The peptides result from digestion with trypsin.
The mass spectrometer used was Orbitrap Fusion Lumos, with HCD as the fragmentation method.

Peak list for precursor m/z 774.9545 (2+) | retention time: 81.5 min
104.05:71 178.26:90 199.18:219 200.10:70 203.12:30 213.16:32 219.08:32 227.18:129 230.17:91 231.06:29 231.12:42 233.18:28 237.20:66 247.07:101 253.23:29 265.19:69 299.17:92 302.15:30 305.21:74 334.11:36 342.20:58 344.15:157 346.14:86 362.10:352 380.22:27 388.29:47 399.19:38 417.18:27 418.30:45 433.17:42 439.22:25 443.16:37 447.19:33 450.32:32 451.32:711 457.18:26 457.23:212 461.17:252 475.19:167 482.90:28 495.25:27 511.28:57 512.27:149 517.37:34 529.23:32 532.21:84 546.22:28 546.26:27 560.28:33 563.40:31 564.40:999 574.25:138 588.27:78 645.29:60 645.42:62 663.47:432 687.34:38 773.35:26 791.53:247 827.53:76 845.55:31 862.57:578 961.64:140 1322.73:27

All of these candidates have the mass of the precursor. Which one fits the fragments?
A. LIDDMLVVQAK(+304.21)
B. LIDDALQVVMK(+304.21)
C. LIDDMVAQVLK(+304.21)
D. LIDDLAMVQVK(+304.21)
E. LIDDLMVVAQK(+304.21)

Choice C, LIDDMVAQVLK(+304.21). b and y ion matches: 7 for A, 5 for B, 12 for C, 5 for D and 5 for E.

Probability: 99%
Annotated peaks: 104.05 (imm. M), 199.18 (a2), 200.10 (AQ internal), 203.12 (MV-CO internal), 213.16 (VL internal), 219.08 (DM-CO internal), 227.18 (b2), 231.06 (DD internal), 231.12 (MV internal), 247.07 (DM internal), 299.17 (VAQ internal), 302.15 (MVA internal), 305.21 (intact tag), 342.20 (b3), 344.15 (IDD internal), 346.14 (DMV internal), 362.10 (DDM internal), 417.18 (DMVA internal), 439.22 (b4-H2O), 451.32 (y1), 457.23 (b4), 461.17 (DDMV internal), 475.19 (IDDM internal), 560.28 (a5), 564.40 (y2), 588.27 (b5), 663.47 (y3), 687.34 (b6), 791.53 (y4), 845.55 (y5-NH3), 862.57 (y5), 961.64 (y6), 1322.73 (y9)